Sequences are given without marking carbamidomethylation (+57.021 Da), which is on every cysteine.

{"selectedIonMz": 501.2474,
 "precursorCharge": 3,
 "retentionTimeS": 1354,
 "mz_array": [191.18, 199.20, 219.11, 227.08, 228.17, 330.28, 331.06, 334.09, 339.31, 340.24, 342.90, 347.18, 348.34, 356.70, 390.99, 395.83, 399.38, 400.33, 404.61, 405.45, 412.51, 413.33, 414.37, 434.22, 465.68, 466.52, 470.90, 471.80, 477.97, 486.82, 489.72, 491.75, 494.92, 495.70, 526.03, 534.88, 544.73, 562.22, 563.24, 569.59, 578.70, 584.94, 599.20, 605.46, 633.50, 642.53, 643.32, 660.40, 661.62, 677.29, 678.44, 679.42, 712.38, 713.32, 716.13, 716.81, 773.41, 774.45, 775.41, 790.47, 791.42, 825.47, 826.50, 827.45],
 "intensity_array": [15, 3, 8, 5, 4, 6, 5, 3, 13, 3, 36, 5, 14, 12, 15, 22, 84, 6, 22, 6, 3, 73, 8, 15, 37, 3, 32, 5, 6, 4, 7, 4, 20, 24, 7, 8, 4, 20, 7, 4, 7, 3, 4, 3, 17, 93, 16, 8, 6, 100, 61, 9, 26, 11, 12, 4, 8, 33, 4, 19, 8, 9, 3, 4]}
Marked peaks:
347.18	y3
434.22	y4
562.22	y5
677.29	y6
339.31	y6++
790.47	y7
395.83	y7++
584.94	y10++
642.53	y11++
716.13	y12++
219.11	b2
334.09	b3
599.20	b5
712.38	b6
356.70	b6++
825.47	b7
413.33	b7++
470.90	b8++
534.88	b9++
773.41	y7-NH3
633.50	y11-H2O++
191.18	a2
563.24	y5 isotope
713.32	b6 isotope
791.42	y7 isotope
826.50	b7 isotope
Best candidate: AFDHQLLDQSAEK - firm
Modified residues: none
Elemental formula: C65H100N18O23
Precursor mass error: -0.3 ppm
Backbone bonds with an ion: 9 of 12
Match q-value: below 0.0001
Neutral mass: 1500.720 Da
Residues the ladder does not order: H4-Q5, A11-K13

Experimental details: The sample was prepared from Eubacterium limosum. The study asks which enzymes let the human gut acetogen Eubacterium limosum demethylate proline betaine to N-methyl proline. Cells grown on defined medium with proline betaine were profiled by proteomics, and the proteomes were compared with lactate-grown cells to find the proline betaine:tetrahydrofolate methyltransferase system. Conditions of this sample: strain: ATCC 8486; material: cells; medium: defined medium with 50 mM proline betaine; treatment: growth substrate proline betaine. Proteolytic enzyme: trypsin. MS instrument: Orbitrap Fusion. MS2 resolution: low (0.5 m/z tolerance).